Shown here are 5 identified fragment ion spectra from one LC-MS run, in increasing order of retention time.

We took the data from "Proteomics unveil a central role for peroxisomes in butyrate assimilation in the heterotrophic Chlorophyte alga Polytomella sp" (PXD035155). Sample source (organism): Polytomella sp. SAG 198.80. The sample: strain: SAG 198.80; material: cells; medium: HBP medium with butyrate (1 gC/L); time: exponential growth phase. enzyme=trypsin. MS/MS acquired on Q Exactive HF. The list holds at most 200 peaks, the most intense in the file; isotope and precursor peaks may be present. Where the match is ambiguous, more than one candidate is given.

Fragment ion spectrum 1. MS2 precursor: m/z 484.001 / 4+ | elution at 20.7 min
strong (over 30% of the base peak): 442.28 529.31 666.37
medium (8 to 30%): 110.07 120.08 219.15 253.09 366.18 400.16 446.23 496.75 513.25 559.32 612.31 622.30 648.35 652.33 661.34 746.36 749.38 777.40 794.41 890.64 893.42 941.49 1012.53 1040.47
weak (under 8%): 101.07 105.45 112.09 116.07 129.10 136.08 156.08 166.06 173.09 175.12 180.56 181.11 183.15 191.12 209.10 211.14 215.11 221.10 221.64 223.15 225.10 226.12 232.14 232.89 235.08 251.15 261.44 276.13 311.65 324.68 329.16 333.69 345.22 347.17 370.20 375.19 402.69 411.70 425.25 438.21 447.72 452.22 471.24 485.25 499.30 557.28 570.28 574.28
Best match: VFDHLHATAFQHSPLGR
Chance of being right: 99%
Modified residues: none
Chemical formula: C88H129N27O23
Calculated monoisotopic mass: 1931.9755 Da
Backbone bonds with an ion: 12 of 16
Protein: mitochondrial processing peptidase (PPAR00522_LOCUS13793, A0A7S0V6E6)
Neutral mass: 1931.975 Da
Residues the ladder does not order: V1-L5
What each peak is: y1 at 175.12; y2 at 232.14; y3 at 345.22; y4 at 442.28; y4(2+) at 221.64; y5 at 529.31; y6 at 666.37; y6(2+) at 333.69; y7 at 794.41; y8 at 941.49; y8(2+) at 471.24; y9 at 1012.53; y10(2+) at 557.28; y12(2+) at 661.34; b5 at 612.31; b6 at 749.38; b6(2+) at 375.19; b9(2+) at 496.75; b10(2+) at 570.28; b13(2+) at 746.36; y2-NH3 at 215.11; y4-NH3 at 425.25; y6-H2O at 648.35; y6-H2O(2+) at 324.68; y7-NH3 at 777.40; y12-H2O(2+) at 652.33; b6-H2O(2+) at 366.18; b8-H2O(2+) at 452.22; a2 at 219.15; int AT at 173.09; int HA-CO at 181.11; int PL-CO at 183.15; int HA at 209.10; int PL at 211.14; int HL-CO at 223.15; int HS at 225.10; int HL at 251.15; int DH at 253.09; int FQ at 276.13; int AFQ at 347.17; int FDH at 400.16; int FDHL at 513.25; Q immonium at 101.07; H immonium at 110.07; R-NH3 immonium at 112.09; F immonium at 120.08

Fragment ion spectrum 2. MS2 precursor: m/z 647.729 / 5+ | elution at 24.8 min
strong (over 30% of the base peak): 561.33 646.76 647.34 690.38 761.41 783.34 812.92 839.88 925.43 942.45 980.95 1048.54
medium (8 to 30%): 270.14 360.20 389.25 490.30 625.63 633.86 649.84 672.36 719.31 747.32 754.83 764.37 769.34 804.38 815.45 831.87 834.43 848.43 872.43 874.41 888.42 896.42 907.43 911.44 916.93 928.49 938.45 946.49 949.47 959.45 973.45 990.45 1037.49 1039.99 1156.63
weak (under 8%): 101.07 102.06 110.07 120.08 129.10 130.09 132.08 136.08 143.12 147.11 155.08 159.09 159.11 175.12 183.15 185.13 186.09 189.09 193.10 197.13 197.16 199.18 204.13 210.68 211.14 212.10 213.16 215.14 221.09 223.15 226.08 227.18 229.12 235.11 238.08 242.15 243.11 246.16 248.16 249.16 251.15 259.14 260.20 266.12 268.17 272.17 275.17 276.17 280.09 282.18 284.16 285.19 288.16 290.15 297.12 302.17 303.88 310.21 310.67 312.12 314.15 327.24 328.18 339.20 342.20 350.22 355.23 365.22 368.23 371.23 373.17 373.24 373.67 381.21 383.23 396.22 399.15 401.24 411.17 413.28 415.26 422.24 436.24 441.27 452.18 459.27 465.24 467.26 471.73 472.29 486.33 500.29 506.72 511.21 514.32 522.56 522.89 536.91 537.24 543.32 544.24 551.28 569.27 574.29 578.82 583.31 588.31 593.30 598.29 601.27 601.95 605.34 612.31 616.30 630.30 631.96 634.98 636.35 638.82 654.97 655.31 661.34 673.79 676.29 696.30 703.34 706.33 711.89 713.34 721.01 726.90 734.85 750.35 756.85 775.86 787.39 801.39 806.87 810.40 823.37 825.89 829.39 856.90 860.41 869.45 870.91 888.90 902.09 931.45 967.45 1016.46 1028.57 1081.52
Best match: VSTLIGYGSPNKADSHDAHGAPLGQAEATLTR
Chance of being right: 90%
Modified residues: none
Chemical formula: C138H220N42O48
Calculated monoisotopic mass: 3233.6065 Da
Backbone bonds with an ion: 13 of 31
Protein: Transketolase (PPAR00522_LOCUS13317, A0A7S0V5K1)
Neutral mass: 3233.609 Da
Residues the ladder does not order: V1-T3, G6-A18, H19-A21, P22-L23, G24-Q25
What each peak is: y1 at 175.12; y2 at 276.17; y3 at 389.25; y4 at 490.30; y5 at 561.33; y6 at 690.38; y7 at 761.41; y7(2+) at 381.21; y9 at 946.49; y11 at 1156.63; y11(2+) at 578.82; b3 at 288.16; b4 at 401.24; b5 at 514.32; b18(2+) at 907.43; b21(2+) at 1039.99; b29(3+) at 949.47; y2-NH3 at 259.14; y3-H2O at 371.23; y4-H2O at 472.29; y5-H2O at 543.32; y5-H2O(2+) at 272.17; y6-H2O at 672.36; y8-H2O(2+) at 436.24; y9-H2O at 928.49; y9-NH3(2+) at 465.24; y12-H2O(2+) at 605.34; b3-H2O at 270.14; b4-H2O at 383.23; b19-NH3(2+) at 967.45; a2 at 159.11; a4 at 373.24; a5 at 486.33; int AHG at 266.12; int PLG at 268.17; int APL at 282.18; int STL-H2O at 284.16; int STL at 302.17; int GAPL at 339.20; int PLGQ at 396.22; int STLI at 415.26; int PLGQA at 467.26; Q immonium at 101.07; E immonium at 102.06; H immonium at 110.07; Y immonium at 136.08

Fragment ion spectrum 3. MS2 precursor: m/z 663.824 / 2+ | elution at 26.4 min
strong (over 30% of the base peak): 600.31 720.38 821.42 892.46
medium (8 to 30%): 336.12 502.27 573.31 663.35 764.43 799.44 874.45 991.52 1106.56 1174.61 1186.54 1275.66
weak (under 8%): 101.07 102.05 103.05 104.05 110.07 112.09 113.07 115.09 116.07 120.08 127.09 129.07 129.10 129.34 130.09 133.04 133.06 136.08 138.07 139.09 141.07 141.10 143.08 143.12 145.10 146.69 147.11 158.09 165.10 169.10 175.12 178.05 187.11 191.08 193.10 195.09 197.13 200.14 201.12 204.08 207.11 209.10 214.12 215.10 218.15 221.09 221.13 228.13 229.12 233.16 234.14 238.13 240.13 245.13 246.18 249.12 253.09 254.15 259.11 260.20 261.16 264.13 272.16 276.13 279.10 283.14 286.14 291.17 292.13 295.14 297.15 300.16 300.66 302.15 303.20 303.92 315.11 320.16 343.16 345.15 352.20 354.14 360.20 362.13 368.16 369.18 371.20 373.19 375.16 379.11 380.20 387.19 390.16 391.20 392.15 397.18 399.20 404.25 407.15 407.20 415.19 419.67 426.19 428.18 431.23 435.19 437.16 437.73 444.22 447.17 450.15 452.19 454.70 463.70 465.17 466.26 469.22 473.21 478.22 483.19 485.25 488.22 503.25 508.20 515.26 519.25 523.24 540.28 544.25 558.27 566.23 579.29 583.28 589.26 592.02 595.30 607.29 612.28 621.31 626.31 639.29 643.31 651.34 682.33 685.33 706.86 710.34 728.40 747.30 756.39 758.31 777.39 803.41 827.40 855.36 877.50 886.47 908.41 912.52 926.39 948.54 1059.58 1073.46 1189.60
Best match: GYDVATFAAAGAGR
Chance of being right: 99%
Modified residues: none
Chemical formula: C58H87N17O19
Calculated monoisotopic mass: 1325.6364 Da
Backbone bonds with an ion: 10 of 13
Protein: Thiopurine S-methyltransferase (PPAR00522_LOCUS8083, A0A6U0VE35)
Neutral mass: 1325.633 Da
Residues the ladder does not order: G1-Y2, G11-G13
What each peak is: y1 at 175.12; y4 at 360.20; y5 at 431.23; y6 at 502.27; y7 at 573.31; y8 at 720.38; y9 at 821.42; y10 at 892.46; y11 at 991.52; y12 at 1106.56; b2 at 221.09; b3 at 336.12; b4 at 435.19; y1-NH3 at 158.09; y6-NH3 at 485.25; y9-H2O at 803.41; y10-H2O at 874.45; y10-H2O(2+) at 437.73; y13-H2O(2+) at 626.31; b6-H2O at 589.26; a2 at 193.10; int AG-CO at 101.07; int AA-CO at 115.09; int AG at 129.07; int AA at 143.08; int DV-CO at 187.11; int AAA at 214.12; int DV at 215.10; int TF-CO at 221.13; int TF at 249.12; int YD at 279.10; int ATF-H2O at 302.15; int ATF at 320.16; int ATFA at 391.20; R-NH3 immonium at 112.09; F immonium at 120.08; Y immonium at 136.08

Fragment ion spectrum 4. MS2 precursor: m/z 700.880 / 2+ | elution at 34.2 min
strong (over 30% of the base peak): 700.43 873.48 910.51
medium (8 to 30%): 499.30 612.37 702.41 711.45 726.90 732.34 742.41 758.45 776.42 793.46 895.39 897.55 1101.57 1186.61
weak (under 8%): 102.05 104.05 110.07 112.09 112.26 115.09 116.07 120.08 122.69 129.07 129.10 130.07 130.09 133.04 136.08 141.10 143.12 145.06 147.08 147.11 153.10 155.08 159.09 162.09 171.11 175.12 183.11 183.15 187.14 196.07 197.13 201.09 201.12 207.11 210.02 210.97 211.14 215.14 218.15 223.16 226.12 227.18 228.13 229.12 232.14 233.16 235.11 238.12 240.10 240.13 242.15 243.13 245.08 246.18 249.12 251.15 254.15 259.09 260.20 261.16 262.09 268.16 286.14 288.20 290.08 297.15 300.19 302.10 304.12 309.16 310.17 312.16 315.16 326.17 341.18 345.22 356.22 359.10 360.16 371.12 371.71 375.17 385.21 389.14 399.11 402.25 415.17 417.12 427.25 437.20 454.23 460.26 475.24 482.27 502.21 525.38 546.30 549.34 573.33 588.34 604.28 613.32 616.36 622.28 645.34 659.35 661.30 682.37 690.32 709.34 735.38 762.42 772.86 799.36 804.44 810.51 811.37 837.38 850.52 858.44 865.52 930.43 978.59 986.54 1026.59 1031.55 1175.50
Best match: TIQRLQGEADAAK
Chance of being right: 90%
Modified residues: none
Chemical formula: C58H101N19O21
Calculated monoisotopic mass: 1399.7419 Da
Backbone bonds with an ion: 8 of 12
Neutral mass: 1399.745 Da
Residues the ladder does not order: T1-I2, Q3-R4, A9-A11
What each peak is: y1 at 147.11; y2 at 218.15; y5 at 475.24; y6 at 604.28; y7 at 661.30; y11 at 1186.61; b2 at 215.14; b4 at 499.30; b5 at 612.37; y1-H2O at 129.10; y1-NH3 at 130.09; y2-NH3 at 201.12; b2-H2O at 197.13; b3-NH3 at 326.17; b4-NH3 at 482.27; a2 at 187.14; E immonium at 102.05; R-NH3 immonium at 112.09

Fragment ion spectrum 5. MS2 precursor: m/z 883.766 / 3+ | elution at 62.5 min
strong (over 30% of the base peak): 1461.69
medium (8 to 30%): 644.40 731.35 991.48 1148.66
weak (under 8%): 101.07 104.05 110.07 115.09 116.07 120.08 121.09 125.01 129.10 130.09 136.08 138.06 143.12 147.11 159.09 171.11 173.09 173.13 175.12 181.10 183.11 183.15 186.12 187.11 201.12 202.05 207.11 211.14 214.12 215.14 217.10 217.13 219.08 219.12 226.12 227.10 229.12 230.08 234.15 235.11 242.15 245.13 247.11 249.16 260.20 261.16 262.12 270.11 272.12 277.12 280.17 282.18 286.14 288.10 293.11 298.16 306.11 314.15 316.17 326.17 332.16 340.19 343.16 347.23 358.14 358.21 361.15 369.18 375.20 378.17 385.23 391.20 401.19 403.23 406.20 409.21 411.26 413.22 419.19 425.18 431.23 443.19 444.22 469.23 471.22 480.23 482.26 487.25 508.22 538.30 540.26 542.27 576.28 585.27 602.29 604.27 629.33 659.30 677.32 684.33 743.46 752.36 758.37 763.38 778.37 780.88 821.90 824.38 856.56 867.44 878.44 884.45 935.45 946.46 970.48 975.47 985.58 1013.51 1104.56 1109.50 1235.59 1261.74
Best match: VGDPLFEPFSVPEMINVTHAYMR
Chance of being right: 90%
Modified residues: none
Chemical formula: C121H181N29O34S2
Calculated monoisotopic mass: 2648.2767 Da
Backbone bonds with an ion: 15 of 22
Protein: Uncharacterized protein (PPAR00522_LOCUS21450, A0A7S0VSX0)
Neutral mass: 2648.276 Da
Residues the ladder does not order: V1-D3, P8-S10, P12-E13, N16-V17, Y21-M22
What each peak is: y1 at 175.12; y3 at 469.23; y4 at 540.26; y5 at 677.32; y6 at 778.37; y8 at 991.48; y9 at 1104.56; y10 at 1235.59; y12 at 1461.69; y12(2+) at 731.35; y13(2+) at 780.88; y16(2+) at 946.46; b3 at 272.12; b4 at 369.18; b5 at 482.26; b6 at 629.33; b7 at 758.37; y4-NH3(2+) at 262.12; a2 at 129.10; int VT-CO at 173.13; int VT-H2O at 183.11; int PL-CO at 183.15; int NV-CO at 186.12; int SV at 187.11; int VT at 201.12; int FS-CO at 207.11; int PL at 211.14; int NV at 214.12; int FS-H2O at 217.10; int PF-CO at 217.13; int EP at 227.10; int FS at 235.11; int PF at 245.13; int LF at 261.16; int GDP at 270.11; int FE at 277.12; int PFS-H2O at 314.15; int DPL at 326.17; int PFS at 332.16; int PEM at 358.14; int PLF at 358.21; int PFSV at 431.23; int PLFE at 487.25; int PEMIN at 585.27; M immonium at 104.05; H immonium at 110.07; F immonium at 120.08; Y immonium at 136.08